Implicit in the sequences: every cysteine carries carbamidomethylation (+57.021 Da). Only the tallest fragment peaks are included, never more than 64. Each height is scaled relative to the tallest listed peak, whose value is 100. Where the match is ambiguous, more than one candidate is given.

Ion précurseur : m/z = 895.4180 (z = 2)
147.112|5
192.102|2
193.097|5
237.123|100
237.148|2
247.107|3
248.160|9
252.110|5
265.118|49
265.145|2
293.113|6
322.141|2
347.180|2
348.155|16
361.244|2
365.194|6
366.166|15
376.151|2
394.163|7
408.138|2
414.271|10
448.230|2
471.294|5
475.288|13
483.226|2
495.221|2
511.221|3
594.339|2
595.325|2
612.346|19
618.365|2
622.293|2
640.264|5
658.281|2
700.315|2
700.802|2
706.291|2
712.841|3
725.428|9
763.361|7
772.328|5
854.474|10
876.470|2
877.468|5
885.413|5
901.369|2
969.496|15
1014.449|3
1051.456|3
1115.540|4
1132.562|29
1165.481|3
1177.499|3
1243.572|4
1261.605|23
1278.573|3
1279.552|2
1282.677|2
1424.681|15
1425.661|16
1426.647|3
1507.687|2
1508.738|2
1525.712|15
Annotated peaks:
147.112 y1 +K
248.160 y2 +T
361.244 y3 +L
475.288 y4 +N
612.346 y5 +H
725.428 y6 +L
854.474 y7 +E
969.496 y8 +D
1132.562 y9 +Y
1261.605 y10 +E
1424.681 y11 +Y
712.841 y11²⁺
1525.712 y12 +T
763.361 y12²⁺
265.118 b2 +TY
366.166 b3 +T
658.281 b5 +YE
594.339 y5-H2O
595.325 y5-NH3
1115.540 y9-NH3
622.293 y10-H2O²⁺
1507.687 y12-H2O
247.107 b2-H2O
348.155 b3-H2O
511.221 b4-H2O
640.264 b5-H2O
706.291 b11-H2O²⁺
237.123 a2
252.110 HN internal
293.113 YE internal
365.194 LHN internal
376.151 TYE-H2O internal
394.163 TYE internal
408.138 EYD internal
495.221 DELH internal
Leading candidate: TYTYEYDELHNLTK
Probability correct: 0.99
Other contenders: nothing close
Calculated monoisotopic mass: 1788.8206 Da
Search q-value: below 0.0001
Residues whose order the peaks leave open: T1-Y2

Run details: Conditions of this sample: organism: Bdellovibrio bacteriovorus; material: cells; extract: whole cell extract; method: Q Exactive, HCD, 120 min gradient. The proteins underwent trypsin digestion. MS/MS fragmentation: HCD.